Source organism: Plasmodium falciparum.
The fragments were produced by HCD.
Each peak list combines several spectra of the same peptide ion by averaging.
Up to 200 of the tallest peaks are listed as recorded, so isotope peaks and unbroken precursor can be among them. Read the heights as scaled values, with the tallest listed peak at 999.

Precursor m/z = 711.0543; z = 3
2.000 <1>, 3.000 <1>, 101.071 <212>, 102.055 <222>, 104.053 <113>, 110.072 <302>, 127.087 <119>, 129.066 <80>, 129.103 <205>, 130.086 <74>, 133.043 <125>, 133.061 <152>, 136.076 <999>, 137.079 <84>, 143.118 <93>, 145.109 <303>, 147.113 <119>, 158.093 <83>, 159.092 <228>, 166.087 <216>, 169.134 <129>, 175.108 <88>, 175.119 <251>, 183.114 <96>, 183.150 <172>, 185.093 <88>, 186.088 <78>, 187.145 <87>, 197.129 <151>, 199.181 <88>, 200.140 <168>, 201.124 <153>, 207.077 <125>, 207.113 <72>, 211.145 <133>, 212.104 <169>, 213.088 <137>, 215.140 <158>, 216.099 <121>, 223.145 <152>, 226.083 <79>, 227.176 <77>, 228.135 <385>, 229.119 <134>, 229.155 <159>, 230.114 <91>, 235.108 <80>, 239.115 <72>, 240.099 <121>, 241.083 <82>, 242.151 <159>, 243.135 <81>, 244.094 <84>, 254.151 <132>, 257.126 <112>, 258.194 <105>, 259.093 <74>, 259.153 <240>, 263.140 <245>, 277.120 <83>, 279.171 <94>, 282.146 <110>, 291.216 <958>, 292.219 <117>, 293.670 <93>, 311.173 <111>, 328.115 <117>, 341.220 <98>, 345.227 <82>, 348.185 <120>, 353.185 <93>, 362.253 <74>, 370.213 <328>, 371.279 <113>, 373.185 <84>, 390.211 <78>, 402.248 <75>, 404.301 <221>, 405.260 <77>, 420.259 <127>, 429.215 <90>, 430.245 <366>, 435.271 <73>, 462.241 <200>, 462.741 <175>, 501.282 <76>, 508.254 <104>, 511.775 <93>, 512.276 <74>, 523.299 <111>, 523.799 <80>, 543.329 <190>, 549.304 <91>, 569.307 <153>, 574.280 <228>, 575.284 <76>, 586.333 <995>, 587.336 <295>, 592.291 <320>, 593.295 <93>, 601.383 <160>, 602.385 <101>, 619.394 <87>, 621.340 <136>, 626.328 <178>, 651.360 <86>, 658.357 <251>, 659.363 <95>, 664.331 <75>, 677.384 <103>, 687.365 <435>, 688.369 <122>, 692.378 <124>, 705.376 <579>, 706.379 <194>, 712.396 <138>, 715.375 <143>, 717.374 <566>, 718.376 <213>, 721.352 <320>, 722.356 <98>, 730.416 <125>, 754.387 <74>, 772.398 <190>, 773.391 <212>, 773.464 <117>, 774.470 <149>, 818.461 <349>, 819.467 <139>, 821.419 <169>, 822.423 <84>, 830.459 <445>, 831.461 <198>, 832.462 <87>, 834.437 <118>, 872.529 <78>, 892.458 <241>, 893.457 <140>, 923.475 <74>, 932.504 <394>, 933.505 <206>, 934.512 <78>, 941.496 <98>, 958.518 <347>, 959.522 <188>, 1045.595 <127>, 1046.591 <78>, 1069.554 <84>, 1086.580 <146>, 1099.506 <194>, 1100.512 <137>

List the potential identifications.
[iTRAQ4plex]-SIC[Carbamidomethyl]SIINLQQLMPVNTR, probability 99%

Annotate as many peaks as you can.
101.071 is Q immonium; 104.053 is M immonium; 133.043 is C(cam) immonium; 145.109 is cleaved tag; 158.093 is y1-NH3; 175.119 is y1; 293.670 is y5^2; 311.173 is internal PVN; 341.220 is internal IIN; 345.227 is b2; 370.213 is internal LQQ; 373.185 is y3-NH3; 390.211 is y3; 569.307 is y5-NH3; 574.280 is b4-H2O; 575.284 is b4-H2O isotope; 586.333 is y5; 587.336 is y5 isotope; 592.291 is b4; 593.295 is b4 isotope; 677.384 is a5; 687.365 is b5-H2O; 688.369 is b5-H2O isotope; 705.376 is b5; 706.379 is b5 isotope; 717.374 is y6; 718.376 is y6 isotope; 818.461 is b6; 819.467 is b6 isotope; 830.459 is y7; 831.461 is y7 isotope; 832.462 is y7 2nd isotope; 932.504 is b7; 933.505 is b7 isotope; 934.512 is b7 2nd isotope; 941.496 is y8-NH3; 958.518 is y8; 959.522 is y8 isotope; 1045.595 is b8; 1046.591 is b8 isotope; 1069.554 is y9-NH3; 1086.580 is y9

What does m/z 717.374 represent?
m/z 717.374 is identified as y6, representing the last 6 residues (MPVNTR), charge 1+.

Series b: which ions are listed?
b2, b4, b5, b6, b7 and b8.

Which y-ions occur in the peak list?
y1, y3, y5, y6, y7, y8 and y9.